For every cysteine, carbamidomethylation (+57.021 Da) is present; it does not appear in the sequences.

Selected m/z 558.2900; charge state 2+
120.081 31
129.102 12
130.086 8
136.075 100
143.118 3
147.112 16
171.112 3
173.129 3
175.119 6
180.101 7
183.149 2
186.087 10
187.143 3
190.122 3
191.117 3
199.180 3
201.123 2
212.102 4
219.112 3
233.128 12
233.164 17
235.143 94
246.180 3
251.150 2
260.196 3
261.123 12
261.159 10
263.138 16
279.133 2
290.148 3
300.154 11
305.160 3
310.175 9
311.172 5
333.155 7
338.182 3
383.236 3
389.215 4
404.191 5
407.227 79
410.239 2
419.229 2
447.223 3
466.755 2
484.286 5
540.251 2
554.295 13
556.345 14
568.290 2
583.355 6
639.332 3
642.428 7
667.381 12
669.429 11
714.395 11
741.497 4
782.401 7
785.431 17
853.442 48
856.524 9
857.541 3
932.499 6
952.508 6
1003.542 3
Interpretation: YVAN(deam)LFPYK, 65%; alternatively YVAN(deam)IFPYK, 30%
Measured neutral mass: 1114.565 Da
Peak labels under the best match: immonium F at 120.081 | y1-H2O at 129.102 | y1-NH3 at 130.086 | immonium Y at 136.075 | int VA-CO at 143.118 | y1 at 147.112 | int VA at 171.112 | int PY-CO at 233.128 | int LF-CO at 233.164 | a2 at 235.143 | int PY at 261.123 | int LF at 261.159 | b2 at 263.138 | int AN(deam)L at 300.154 | y2 at 310.175 | y3-H2O at 389.215 | y3 at 407.227 | int AN(deam)LF at 447.223 | y4 at 554.295 | y5 at 667.381 | y6 at 782.401 | y7 at 853.442 | y8 at 952.508

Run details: The sample material stems from Homo sapiens. Sample conditions: run type: fraction series; strain: HEK293; material: cells; dose: 1 mg peptide; fraction: 06. The enzyme used for digestion was trypsin. Fragmentation: HCD.